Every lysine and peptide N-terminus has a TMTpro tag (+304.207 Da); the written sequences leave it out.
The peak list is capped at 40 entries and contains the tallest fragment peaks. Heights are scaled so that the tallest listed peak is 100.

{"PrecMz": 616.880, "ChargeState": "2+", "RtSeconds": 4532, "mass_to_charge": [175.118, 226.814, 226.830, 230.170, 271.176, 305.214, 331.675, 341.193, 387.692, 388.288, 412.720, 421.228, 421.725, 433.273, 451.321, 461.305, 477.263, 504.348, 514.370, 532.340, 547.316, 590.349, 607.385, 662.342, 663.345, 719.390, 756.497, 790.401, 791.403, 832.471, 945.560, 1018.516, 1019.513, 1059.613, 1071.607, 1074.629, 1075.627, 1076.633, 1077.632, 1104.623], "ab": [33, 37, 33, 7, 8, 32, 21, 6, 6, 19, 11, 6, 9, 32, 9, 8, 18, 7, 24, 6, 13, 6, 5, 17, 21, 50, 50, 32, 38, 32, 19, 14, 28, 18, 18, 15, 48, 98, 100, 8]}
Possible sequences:
  GDLEIILR, 99%
PTMs: only the fixed ones
Molecular formula: C49[13C]7H98N12[15N]2O16
Calculated monoisotopic mass: 1231.7461 Da
Matched intensity: 28%
What each peak is: 175.118 (y1), 271.176 (y2-NH3), 305.214 (whole tag), 477.263 (b2), 514.370 (y4), 590.349 (b3), 719.390 (b4), 756.497 (y6), 832.471 (b5), 945.560 (b6)

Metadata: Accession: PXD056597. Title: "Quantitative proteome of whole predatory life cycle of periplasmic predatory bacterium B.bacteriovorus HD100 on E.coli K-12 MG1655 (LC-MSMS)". Sample from Bdellovibrio bacteriovorus HD100. Sample details: strain: HD100 and K-12 MG1655; material: cell pellet; genotype: wild type; medium: Ca/HEPES buffer. Proteins were cut into peptides with trypsin. Data acquired on Orbitrap Fusion Lumos.